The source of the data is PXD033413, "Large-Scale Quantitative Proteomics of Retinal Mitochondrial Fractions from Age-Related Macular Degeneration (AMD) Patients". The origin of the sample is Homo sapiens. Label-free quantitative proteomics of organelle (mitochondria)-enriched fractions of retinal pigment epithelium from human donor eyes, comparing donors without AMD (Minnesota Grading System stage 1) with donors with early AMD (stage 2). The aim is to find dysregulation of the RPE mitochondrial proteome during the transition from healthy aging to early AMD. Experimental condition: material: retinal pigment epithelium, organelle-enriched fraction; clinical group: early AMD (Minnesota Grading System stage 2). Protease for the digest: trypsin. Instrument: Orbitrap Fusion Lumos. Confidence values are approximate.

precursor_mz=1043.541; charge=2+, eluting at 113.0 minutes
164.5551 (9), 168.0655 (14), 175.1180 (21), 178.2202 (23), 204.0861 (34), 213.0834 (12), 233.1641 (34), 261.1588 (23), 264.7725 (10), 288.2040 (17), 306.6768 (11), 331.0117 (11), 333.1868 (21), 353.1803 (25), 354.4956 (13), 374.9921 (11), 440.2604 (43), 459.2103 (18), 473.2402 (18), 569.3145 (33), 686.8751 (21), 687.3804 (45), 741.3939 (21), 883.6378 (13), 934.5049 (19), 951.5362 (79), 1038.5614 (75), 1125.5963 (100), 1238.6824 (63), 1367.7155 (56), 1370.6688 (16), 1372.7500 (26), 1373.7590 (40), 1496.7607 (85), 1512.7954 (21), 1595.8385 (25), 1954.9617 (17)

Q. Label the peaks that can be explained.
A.
mz,ion
175.1180,y1 +R
333.1868,y3 +TG
569.3145,y5 +HV
741.3939,y7 +TA
951.5362,y9 +PL
1038.5614,y10 +S
1125.5963,y11 +S
1238.6824,y12 +L
1367.7155,y13 +E
1496.7607,y14 +E
1595.8385,y15 +V
261.1588,b2 +LF
934.5049,y9-NH3
1954.9617,y18-H2O
473.2402,b4-H2O
233.1641,a2
459.2103,int ETVE

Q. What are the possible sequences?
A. LFETVEELSSPLTAHVTGR, probability 99%